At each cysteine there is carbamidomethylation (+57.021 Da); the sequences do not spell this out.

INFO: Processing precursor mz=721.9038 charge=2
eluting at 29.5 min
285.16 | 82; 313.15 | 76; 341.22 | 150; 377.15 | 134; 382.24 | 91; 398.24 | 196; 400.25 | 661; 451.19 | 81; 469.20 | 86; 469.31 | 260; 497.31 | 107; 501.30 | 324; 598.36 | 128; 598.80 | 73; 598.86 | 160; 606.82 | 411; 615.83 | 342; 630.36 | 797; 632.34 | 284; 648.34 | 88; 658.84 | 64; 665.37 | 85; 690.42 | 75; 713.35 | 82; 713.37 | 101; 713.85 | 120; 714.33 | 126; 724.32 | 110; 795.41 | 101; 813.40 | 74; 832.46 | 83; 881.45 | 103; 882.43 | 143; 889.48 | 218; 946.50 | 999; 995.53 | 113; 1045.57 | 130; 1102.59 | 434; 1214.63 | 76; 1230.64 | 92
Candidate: IVQGVGGSLMTPVGK
Posterior probability: 99%
Mods: none; Elemental formula: C63H111N17O19S; Bonds covered: 10 of 14; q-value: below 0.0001; Observed mass: 1441.793 Da
Fragment annotation: b3 = 341.22 | y4-H2O = 382.24 | b4 = 398.24 | y4 = 400.25 | a5 = 469.31 | b5 = 497.31 | y5 = 501.30 | y13-H2O²⁺ = 606.82 | y13²⁺ = 615.83 | y6 = 632.34 | y14²⁺ = 665.37 | y8 = 832.46 | y9 = 889.48 | y10 = 946.50 | y11 = 1045.57 | y12 = 1102.59 | y13 = 1230.64

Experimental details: The specimen is from Flavobacterium sp. F52. Experimental condition: strain: DSM2064 (UW101); material: whole cells; medium: minimal A medium with xyloglucan. The proteins had been digested by trypsin. Instrument | Orbitrap Fusion.